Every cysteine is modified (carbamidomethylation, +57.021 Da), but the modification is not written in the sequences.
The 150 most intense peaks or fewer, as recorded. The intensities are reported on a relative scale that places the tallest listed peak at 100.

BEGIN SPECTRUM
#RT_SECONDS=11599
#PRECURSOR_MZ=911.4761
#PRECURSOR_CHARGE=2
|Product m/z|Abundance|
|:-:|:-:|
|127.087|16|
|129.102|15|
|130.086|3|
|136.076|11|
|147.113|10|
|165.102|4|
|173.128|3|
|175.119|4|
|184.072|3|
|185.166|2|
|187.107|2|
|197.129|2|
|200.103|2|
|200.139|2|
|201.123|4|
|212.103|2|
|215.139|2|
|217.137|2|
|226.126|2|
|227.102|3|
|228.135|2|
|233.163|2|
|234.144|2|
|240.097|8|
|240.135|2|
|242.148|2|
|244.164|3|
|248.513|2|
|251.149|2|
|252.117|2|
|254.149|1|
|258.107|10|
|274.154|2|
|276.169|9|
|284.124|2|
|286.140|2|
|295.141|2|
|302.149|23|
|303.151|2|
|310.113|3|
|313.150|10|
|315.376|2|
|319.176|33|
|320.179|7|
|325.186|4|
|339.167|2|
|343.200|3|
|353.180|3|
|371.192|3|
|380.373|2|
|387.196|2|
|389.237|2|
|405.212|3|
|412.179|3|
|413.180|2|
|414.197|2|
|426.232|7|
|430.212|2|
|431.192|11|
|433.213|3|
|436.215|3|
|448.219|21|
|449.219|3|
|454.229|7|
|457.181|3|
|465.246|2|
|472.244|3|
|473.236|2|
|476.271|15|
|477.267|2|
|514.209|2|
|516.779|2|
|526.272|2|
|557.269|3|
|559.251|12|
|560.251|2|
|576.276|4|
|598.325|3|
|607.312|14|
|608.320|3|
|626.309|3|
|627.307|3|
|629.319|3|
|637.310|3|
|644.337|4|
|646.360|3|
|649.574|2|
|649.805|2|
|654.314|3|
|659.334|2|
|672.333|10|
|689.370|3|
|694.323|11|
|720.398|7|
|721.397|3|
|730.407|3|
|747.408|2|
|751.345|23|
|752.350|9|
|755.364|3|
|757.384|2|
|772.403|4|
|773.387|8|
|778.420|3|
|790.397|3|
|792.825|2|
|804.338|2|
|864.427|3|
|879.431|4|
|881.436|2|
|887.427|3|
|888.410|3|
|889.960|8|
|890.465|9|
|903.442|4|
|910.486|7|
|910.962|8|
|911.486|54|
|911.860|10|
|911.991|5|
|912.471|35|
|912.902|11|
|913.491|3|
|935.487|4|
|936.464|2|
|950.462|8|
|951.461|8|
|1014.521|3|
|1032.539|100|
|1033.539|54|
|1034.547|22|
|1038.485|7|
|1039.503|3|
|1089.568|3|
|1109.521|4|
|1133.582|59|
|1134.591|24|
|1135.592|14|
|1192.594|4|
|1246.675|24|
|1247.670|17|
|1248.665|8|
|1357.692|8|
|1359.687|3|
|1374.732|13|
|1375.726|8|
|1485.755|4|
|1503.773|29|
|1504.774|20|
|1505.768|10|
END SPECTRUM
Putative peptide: (carb)-FKEQLTPSQIMSLEK 98%
Elemental formula: C80H132N20O26S; Matched intensity: 61%; Bond coverage: 11 of 14; Source protein: Transcription factor A, mitochondrial (TFAM, Q00059); Organism: Homo sapiens; Observed mass: 1820.938 Da; Residues the ladder does not order: F1-K2, S8-Q9, L13-E14
Identified fragments: [(129.10, "y1-H2O"), (130.09, "y1-NH3"), (147.11, "y1"), (173.13, "internal-SL-CO"), (197.13, "internal-LT-H2O"), (201.12, "internal-SL"), (215.14, "internal-LT"), (240.10, "internal-EQ-H2O"), (242.15, "internal-QL"), (258.11, "internal-EQ"), (286.14, "internal-TPS"), (295.14, "internal-PSQ-H2O"), (302.15, "b2-NH3"), (303.15, "b2-NH3 M+1"), (313.15, "internal-PSQ"), (319.18, "b2"), (320.18, "b2 M+1"), (325.19, "internal-QLT-H2O"), (343.20, "internal-QLT"), (353.18, "internal-EQL-H2O"), (371.19, "internal-EQL"), (389.24, "y3"), (414.20, "internal-TPSQ"), (426.23, "internal-PSQI"), (430.21, "b3-H2O"), (431.19, "b3-NH3"), (448.22, "b3"), (449.22, "b3 M+1"), (476.27, "y4"), (516.78, "y9++"), (559.25, "b4-NH3"), (560.25, "b4-NH3 M+1"), (576.28, "b4"), (607.31, "y5"), (608.32, "y5 M+1"), (672.33, "b5-NH3"), (720.40, "y6"), (721.40, "y6 M+1"), (772.40, "b6-H2O"), (773.39, "b6-NH3"), (935.49, "y8"), (1014.52, "y9-H2O"), (1032.54, "y9"), (1033.54, "y9 M+1"), (1034.55, "y9 M+2"), (1133.58, "y10"), (1134.59, "y10 M+1"), (1135.59, "y10 M+2"), (1246.68, "y11"), (1247.67, "y11 M+1"), (1248.67, "y11 M+2"), (1357.69, "y12-NH3"), (1374.73, "y12"), (1375.73, "y12 M+1"), (1485.76, "y13-H2O"), (1503.77, "y13"), (1504.77, "y13 M+1"), (1505.77, "y13 M+2")]

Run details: Sample species: Homo sapiens. Experimental condition: strain: LoVo. The protein sample was treated with trypsin for digestion. Fragmentation = HCD.